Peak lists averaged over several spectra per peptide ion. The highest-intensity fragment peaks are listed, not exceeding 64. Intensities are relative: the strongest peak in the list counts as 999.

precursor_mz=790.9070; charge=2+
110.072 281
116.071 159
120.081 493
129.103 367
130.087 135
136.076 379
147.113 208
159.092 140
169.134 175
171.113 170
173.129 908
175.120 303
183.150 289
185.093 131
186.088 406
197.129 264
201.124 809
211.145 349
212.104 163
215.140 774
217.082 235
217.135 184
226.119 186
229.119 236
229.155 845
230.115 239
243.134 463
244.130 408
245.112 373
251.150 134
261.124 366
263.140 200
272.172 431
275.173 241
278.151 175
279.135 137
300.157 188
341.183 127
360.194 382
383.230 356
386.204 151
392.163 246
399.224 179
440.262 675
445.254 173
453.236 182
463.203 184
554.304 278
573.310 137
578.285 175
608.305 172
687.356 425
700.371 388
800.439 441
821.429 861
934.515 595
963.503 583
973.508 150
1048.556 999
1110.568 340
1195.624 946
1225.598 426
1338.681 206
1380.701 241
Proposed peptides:
1. EIIDFYINQGVNR, probability 0.99
Mods: none
Elemental formula: C71H109N19O22
Monoisotopic mass: 1579.7995 Da
Intensity explained: 24%
Bonds covered: 9 of 12
Taxon: Escherichia coli
Order not shown by the fragments: E1-I2, G10-N12
Labelled peaks:
110.072 281 none
116.071 159 none
120.081 493 immonium F
129.103 367 none
130.087 135 none
136.076 379 immonium Y
147.113 208 none
159.092 140 none
169.134 175 none
171.113 170 none
173.129 908 none
175.120 303 y1
183.150 289 none
185.093 131 none
186.088 406 none
197.129 264 none
201.124 809 none
211.145 349 none
212.104 163 none
215.140 774 a2
217.082 235 none
217.135 184 none
226.119 186 none
229.119 236 none
229.155 845 none
230.115 239 none
243.134 463 b2
244.130 408 none
245.112 373 none
251.150 134 none
261.124 366 none
263.140 200 none
272.172 431 none
275.173 241 none
278.151 175 none
279.135 137 none
300.157 188 none
341.183 127 none
360.194 382 none
383.230 356 none
386.204 151 none
392.163 246 none
399.224 179 none
440.262 675 none
445.254 173 y4
453.236 182 b4-18
463.203 184 none
554.304 278 none
573.310 137 y5
578.285 175 none
608.305 172 none
687.356 425 y6
700.371 388 none
800.439 441 y7
821.429 861 none
934.515 595 none
963.503 583 y8
973.508 150 none
1048.556 999 none
1110.568 340 y9
1195.624 946 none
1225.598 426 y10
1338.681 206 y11
1380.701 241 none

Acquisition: This one is from Escherichia coli. Which fragmentation method? HCD.